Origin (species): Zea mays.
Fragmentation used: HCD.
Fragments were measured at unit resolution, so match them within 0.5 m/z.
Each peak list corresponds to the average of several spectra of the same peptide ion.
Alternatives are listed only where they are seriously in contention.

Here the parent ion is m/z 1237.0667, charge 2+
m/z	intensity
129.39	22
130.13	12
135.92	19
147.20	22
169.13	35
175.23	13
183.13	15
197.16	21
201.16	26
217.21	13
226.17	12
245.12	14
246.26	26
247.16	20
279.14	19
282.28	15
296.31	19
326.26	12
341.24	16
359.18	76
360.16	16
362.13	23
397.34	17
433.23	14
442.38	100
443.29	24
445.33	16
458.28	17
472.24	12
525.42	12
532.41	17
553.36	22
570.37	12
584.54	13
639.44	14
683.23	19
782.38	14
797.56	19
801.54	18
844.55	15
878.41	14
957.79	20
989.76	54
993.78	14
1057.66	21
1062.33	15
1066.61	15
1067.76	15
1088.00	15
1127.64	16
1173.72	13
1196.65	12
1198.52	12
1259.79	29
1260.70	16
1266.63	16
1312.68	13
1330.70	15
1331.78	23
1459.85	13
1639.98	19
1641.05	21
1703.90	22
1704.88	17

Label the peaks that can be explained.
130.13 (y(1)-NH3), 147.20 (y(1)), 246.26 (y(2)), 279.14 (b(2)), 442.38 (y(4)), 443.29 (y(4) M+1), 553.36 (y(5)-NH3), 570.37 (y(5)), 683.23 (b(6)), 797.56 (y(7)), 1057.66 (y(9)), 1259.79 (y(11)), 1260.70 (y(11) M+1), 1330.70 (y(12)), 1459.85 (y(13)), 1703.90 (y(15)), 1704.88 (y(15) M+1)

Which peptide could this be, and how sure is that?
{"YDMDASSPFEASDM[Oxidation]LNLQPVVK": "99%"}

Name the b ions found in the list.
b2 and b6.